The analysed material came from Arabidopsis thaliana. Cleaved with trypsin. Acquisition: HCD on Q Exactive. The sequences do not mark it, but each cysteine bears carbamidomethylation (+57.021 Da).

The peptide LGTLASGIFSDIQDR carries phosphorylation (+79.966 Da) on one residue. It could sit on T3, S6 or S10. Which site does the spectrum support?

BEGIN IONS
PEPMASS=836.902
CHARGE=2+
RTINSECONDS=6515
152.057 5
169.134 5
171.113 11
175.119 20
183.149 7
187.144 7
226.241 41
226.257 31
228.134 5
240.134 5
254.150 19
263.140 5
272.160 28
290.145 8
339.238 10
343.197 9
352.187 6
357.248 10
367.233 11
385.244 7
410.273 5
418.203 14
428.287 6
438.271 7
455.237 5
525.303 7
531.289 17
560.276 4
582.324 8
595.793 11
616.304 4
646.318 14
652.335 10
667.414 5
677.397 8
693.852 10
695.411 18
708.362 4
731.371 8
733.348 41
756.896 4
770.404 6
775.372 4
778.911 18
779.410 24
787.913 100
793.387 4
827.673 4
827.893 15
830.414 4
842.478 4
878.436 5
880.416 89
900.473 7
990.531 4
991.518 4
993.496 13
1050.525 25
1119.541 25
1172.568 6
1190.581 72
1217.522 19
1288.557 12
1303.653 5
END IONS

Supporting ion data: b3 at 272.160, y10 at 1217.522 and y11 at 1288.557. Fit: S6, not T3. Looking at y6 at 733.348, y7 at 880.416 and y9 at 1050.525, the match is with S6, not with S10. S6 bears the modification, and the peptide is LGTLAS(+79.97)GIFSDIQDR.

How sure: firm, 99%
Peaks accounted for: 175.119 is y1, 290.145 is y2, 418.203 is y3, 531.289 is y4, 646.318 is y5, 733.348 is y6, 880.416 is y7, 993.496 is y8, 1050.525 is y9, 1217.522 is y10, 1288.557 is y11, 171.113 is b2, 272.160 is b3, 385.244 is b4, 793.387 is b8, 1119.541 is y10-H3PO4, 560.276 is y10-H3PO4^2+, 1190.581 is y11-H3PO4, 595.793 is y11-H3PO4^2+, 1303.653 is y12-H3PO4, 652.335 is y12-H3PO4^2+, 731.371 is y14-H3PO4^2+, 254.150 is b3-H2O, 367.233 is b4-H2O, 438.271 is b5-H2O, 525.303 is b6-H3PO4, 582.324 is b7-H3PO4, 695.411 is b8-H3PO4, 775.372 is b8-H2O, 842.478 is b9-H3PO4, 357.248 is a4, 787.913 is prec-H3PO4^2+, 827.893 is prec-H2O^2+, 343.197 is int GTLA